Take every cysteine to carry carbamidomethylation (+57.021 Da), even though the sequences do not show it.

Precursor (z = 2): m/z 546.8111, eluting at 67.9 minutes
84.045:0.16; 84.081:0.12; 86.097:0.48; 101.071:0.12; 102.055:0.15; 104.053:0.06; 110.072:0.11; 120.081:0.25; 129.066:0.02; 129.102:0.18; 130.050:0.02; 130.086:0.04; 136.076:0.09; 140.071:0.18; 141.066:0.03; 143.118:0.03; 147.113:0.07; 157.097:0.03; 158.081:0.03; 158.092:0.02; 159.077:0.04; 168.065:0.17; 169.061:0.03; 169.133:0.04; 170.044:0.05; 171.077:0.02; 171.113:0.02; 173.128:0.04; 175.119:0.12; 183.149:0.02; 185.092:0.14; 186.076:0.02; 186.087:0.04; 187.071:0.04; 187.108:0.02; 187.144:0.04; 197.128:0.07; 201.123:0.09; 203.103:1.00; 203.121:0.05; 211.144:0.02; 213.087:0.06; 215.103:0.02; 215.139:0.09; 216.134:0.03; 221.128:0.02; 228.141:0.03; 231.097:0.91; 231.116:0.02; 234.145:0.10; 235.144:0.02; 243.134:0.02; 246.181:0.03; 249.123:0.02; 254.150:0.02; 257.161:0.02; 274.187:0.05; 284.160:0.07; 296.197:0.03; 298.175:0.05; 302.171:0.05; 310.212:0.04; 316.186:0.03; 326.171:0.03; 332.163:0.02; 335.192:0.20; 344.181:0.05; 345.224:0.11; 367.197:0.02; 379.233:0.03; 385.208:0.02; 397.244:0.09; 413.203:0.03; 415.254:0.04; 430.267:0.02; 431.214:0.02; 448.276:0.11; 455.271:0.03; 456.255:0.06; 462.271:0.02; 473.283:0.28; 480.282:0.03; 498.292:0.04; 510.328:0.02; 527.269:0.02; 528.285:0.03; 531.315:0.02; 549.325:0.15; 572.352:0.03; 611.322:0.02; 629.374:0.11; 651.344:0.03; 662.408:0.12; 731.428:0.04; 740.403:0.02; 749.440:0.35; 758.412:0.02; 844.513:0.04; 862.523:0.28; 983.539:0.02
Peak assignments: 203.103 -> a2, 231.097 -> b2, 86.097 -> L/I immonium, 749.440 -> y7, 862.523 -> y8, 335.192 -> y3, 129.102 -> y1-H2O, 84.045 -> E-H2O immonium, 102.055 -> E immonium, 549.325 -> y5, 84.081 -> K-NH3 immonium, 662.408 -> y6, 448.276 -> y4, 234.145 -> y2, 215.139 -> int(LT), 201.123 -> int(LS), 197.128 -> int(LT-H2O), 147.113 -> y1, 284.160 -> int(SLT-H2O), 213.087 -> b2-H2O, 344.181 -> b3, 302.171 -> int(SLT), 173.128 -> int(LS-CO), 731.428 -> y7-H2O, 415.254 -> int(LSLT), 187.144 -> int(LT-CO), 130.086 -> y1-NH3, 844.513 -> y8-H2O, 316.186 -> a3, 326.171 -> b3-H2O, 413.203 -> b4-H2O, 216.134 -> y2-H2O, 243.134 -> int(EL), 430.267 -> y4-H2O, 431.214 -> b4, 531.315 -> y5-H2O
Top hit: TELSLTLTSK, almost certain
Mods: none | Chemical formula: C47H85N11O18 | Calculated mass: 1091.6074 Da | Error: +0.2 ppm | Explained intensity: 62% | Cleavages seen: 8 of 9 | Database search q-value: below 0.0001

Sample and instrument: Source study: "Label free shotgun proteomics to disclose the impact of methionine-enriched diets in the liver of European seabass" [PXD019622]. The sample was prepared from Dicentrarchus labrax. Sample conditions: material: liver; time: 85 days of feeding. Protease: trypsin. Source instrument: Q Exactive.